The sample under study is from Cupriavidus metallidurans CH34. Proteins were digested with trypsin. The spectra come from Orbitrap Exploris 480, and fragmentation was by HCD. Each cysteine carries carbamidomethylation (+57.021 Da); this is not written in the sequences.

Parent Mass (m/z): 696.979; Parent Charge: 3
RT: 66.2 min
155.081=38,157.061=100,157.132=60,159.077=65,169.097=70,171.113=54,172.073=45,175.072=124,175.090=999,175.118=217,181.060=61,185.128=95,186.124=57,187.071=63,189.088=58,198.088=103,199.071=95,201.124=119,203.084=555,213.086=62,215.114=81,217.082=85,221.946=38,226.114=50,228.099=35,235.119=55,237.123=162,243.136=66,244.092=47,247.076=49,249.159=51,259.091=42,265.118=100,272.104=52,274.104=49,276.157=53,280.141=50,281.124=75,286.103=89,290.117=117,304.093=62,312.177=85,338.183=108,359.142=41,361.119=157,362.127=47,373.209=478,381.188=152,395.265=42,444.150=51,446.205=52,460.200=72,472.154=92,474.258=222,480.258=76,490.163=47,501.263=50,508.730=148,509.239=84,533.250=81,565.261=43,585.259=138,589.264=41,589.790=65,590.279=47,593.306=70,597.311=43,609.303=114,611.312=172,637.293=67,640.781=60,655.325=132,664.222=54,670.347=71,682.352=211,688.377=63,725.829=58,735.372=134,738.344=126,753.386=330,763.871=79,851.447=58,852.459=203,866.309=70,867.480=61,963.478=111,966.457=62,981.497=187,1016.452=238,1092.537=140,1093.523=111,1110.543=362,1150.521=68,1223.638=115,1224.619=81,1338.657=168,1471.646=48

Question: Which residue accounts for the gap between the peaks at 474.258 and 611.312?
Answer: A residue mass of 137.059, that of histidine (H), matches the observed gap of 137.054.

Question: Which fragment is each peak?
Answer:
157.061	int(SS-H2O)
159.077	int(AS)
171.113	int(VA)
175.072	int(SS)
175.090	a2
187.071	int(EG)
189.088	int(SE-CO)
199.071	int(SE-H2O)
203.084	b2
217.082	int(SE)
243.136	int(IE)
244.092	int(EGG)
247.076	int(MD)
259.091	int(EE)
272.104	b3-H2O
274.104	int(SEG)
276.157	y2
280.141	int(AAH)
290.117	b3
359.142	b4-H2O
361.119	int(GGMD)
373.209	y3
381.188	int(AAHT)
474.258	y4
593.306	y5-H2O
611.312	y5
682.352	y6
735.372	y7-H2O
753.386	y7
763.871	y14++
852.459	y8
866.309	b9
963.478	y9-H2O
981.497	y9
1092.537	y10-H2O
1093.523	y10-NH3
1110.543	y10
1223.638	y11
1338.657	y12

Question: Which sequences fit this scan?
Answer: MASSEGGMDIEEVAAHTPEK (secure)

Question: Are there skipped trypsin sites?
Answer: There are none.

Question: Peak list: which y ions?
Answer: y2, y3, y4, y5, y6, y7, y8, y9, y10, y11, y12 and y14.

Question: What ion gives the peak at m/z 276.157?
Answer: m/z 276.157 is labelled y2, which refers to the last 2 residues (EK), charge 1+.

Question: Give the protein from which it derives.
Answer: Succinate--CoA ligase [ADP-forming] subunit beta (sucC, Q1LR71), residues 124 to 143.